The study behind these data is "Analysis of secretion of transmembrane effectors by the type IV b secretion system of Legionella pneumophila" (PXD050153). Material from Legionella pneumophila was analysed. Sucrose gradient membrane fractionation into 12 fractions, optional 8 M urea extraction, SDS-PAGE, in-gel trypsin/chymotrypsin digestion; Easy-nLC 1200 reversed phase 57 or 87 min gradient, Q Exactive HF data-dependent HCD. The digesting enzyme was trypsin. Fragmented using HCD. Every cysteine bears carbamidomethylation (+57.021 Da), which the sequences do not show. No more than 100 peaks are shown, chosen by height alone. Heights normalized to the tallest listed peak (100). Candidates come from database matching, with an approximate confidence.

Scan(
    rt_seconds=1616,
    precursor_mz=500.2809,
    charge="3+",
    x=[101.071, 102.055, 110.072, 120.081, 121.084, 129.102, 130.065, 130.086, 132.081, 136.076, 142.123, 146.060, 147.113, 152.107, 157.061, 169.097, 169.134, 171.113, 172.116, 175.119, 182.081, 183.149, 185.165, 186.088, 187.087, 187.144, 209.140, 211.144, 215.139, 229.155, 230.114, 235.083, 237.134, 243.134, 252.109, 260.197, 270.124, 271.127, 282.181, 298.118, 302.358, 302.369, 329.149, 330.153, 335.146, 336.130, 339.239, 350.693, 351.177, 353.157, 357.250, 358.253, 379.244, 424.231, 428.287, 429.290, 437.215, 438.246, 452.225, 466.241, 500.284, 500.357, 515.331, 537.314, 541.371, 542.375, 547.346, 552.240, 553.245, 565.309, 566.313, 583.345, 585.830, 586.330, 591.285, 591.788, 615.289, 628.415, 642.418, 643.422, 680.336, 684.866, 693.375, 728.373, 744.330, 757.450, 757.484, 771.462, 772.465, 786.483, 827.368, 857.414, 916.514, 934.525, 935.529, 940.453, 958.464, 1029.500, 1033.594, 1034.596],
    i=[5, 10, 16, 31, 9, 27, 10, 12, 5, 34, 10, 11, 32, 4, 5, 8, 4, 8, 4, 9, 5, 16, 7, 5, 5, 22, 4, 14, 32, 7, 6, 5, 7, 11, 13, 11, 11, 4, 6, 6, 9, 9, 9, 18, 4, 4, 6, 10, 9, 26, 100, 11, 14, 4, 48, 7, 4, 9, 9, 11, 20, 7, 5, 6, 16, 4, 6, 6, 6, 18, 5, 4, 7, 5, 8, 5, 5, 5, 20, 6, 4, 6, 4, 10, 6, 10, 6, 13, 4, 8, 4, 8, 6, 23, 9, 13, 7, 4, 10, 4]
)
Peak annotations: 357.250: y3, 428.287: y4, 136.076: Y immonium, 147.113: y1, 215.139: b2, 129.102: y1-H2O, 353.157: internal TNH, 934.525: y8, 187.144: a2, 642.418: y6, 500.284: prec^3, 565.309: b5, 183.149: internal PL-CO, 541.371: y5, 110.072: H immonium, 211.144: internal PL, 252.109: internal NH, 771.462: y7, 940.453: b8-H2O, 130.086: y1-NH3, 358.253: y3 13C, 466.241: b4, 260.197: y2, 728.373: b6, 102.055: E immonium, 1033.594: y9, 351.177: internal NHV, 438.246: a4, 935.529: y8 13C, 452.225: internal TNHV, 857.414: b7, 169.097: internal AP, 585.830: y10^2, 958.464: b8, 429.290: y4 13C, 237.134: internal HV, 282.181: internal LAP, 916.514: y8-H2O, 643.422: y6 13C, 537.314: a5, 684.866: y12-NH3^2, 339.239: y3-H2O, 586.330: y10^2 13C, 566.313: b5 13C, 542.375: y5 13C, 335.146: internal TNH-H2O, 1034.596: y9 13C, 772.465: y7 13C, 209.140: internal HV-CO, 693.375: y12^2
Leading candidate: LTNHVYETLAPLK
How sure: 99%
Modified residues: none; Elemental formula: C69H111N17O20; Monoisotopic mass: 1497.8191 Da; Precursor error: +1.2 ppm; Share of listed intensity explained: 67%